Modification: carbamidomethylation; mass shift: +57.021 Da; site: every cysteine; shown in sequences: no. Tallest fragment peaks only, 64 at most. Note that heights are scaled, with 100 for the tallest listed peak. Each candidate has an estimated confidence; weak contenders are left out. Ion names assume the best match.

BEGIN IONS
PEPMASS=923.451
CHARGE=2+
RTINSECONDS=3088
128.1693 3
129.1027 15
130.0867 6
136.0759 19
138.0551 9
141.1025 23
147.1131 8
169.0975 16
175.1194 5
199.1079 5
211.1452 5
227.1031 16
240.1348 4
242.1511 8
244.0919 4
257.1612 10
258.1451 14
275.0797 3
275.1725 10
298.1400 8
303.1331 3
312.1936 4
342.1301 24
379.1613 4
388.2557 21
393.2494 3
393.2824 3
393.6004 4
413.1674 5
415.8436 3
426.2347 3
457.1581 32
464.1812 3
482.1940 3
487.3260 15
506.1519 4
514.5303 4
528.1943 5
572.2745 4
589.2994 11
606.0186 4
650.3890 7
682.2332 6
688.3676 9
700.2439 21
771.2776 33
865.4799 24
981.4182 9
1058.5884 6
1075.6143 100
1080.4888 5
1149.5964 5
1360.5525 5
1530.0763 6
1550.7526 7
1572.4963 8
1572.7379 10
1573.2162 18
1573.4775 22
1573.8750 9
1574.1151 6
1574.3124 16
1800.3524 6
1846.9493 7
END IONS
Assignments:
147.1131	y1 +K
275.1725	y2 +Q
388.2557	y3 +L
487.3260	y4 +V
650.3890	y5 +Y
865.4799	y7 +TN
1075.6143	y9 +PI
169.0975	b2 +AP
298.1400	b3 +E
413.1674	b4 +D
528.1943	b5 +D
771.2776	b8 +GGE
981.4182	b10 +PI
129.1027	y1-H2O
130.0867	y1-NH3
257.1612	y2-H2O
258.1451	y2-NH3
1058.5884	y9-NH3
141.1025	a2
199.1079	internal-PE-CO
211.1452	internal-PI
227.1031	internal-PE
242.1511	internal-LQ
244.0919	internal-GGE
312.1936	internal-PIT
342.1301	internal-PED
379.1613	internal-TNY
426.2347	internal-PITN
457.1581	internal-PEDD
589.2994	internal-PITNY
688.3676	internal-PITNYV
136.0759	Y immonium
Shortlist: {"APEDDGGEPITNYVLQK": "confident"}
Theoretical neutral mass: 1844.8792 Da; Bond coverage: 11 of 16; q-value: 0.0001; Neutral mass: 1844.887 Da; Stretches of unproven order: A1-P2, G6-E8, P9-I10, T11-N12

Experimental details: Organism: Schistosoma mansoni. Sample details: material: esophageal fragment; time: adult, 45 days after mouse infection. Peptides were generated by digestion with trypsin.